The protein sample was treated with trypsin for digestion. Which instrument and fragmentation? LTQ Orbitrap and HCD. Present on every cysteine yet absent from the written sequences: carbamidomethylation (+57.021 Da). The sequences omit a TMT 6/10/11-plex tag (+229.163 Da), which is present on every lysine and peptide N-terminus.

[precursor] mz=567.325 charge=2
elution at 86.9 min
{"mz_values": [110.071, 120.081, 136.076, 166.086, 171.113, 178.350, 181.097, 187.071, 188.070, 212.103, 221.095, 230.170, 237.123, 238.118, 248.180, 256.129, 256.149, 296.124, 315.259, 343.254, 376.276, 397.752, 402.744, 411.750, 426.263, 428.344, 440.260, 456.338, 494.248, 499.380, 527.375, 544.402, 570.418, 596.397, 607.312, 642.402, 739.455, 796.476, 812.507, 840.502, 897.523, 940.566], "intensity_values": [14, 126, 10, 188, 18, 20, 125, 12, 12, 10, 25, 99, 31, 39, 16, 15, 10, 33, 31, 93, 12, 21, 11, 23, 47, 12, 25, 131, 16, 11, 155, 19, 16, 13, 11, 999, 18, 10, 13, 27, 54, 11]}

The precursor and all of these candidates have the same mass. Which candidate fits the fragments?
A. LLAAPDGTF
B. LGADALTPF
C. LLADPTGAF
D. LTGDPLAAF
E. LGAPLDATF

It is C, LLADPTGAF.

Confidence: 99%
Annotated peaks: 642.40 = b4 | 166.09 = y1 | 527.38 = b3 | 456.34 = b2 | 120.08 = imm. F | 230.17 = intact tag | 343.25 = b1 | 897.52 = b7 | 238.12 = internal-PTG-H2O | 315.26 = a1 | 237.12 = y2 | 840.50 = b6 | 739.46 = b5 | 256.13 = internal-PTG | 812.51 = a6 | 187.07 = internal-AD | 428.34 = a2 | 499.38 = a3